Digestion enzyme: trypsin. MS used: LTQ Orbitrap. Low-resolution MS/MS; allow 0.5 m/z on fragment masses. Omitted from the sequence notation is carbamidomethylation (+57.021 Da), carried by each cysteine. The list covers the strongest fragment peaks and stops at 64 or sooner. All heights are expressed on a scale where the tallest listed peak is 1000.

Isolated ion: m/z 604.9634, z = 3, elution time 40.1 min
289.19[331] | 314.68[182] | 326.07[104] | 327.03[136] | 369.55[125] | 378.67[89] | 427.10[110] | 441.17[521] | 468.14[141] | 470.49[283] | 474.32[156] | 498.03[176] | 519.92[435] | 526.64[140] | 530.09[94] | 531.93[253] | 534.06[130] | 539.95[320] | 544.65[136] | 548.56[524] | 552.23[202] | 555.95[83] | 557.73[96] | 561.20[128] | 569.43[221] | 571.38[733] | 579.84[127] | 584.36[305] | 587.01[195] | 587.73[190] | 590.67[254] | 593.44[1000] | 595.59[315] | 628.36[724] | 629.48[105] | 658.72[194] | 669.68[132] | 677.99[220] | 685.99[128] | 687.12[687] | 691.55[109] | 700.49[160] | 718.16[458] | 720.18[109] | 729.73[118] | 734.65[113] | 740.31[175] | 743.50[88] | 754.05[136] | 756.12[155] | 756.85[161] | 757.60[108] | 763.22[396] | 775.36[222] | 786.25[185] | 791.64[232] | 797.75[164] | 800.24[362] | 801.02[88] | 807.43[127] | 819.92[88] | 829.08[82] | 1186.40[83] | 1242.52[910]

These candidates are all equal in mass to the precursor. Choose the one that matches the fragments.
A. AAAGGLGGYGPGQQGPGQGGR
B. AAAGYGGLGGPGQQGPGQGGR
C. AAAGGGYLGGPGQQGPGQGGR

AAAGGLGGYGPGQQGPGQGGR, choice A. Matched b and y ions stand at 18 for A, 13 for B and 14 for C.

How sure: confident, 99%
Labelled peaks: 289.19 -> y3; 314.68 -> y7^2+; 441.17 -> b6; 474.32 -> y5; 519.92 -> y11^2+; 548.56 -> y12^2+; 571.38 -> y6; 584.36 -> b14-18^2+; 593.44 -> b14^2+; 628.36 -> y7; 629.48 -> y7 isotope; 658.72 -> y14^2+; 687.12 -> y15^2+; 718.16 -> b9; 743.50 -> y16^2+; 754.05 -> b18-18^2+; 763.22 -> b18^2+; 775.36 -> b10; 791.64 -> b19^2+; 800.24 -> y18^2+; 819.92 -> b20^2+; 1242.52 -> b15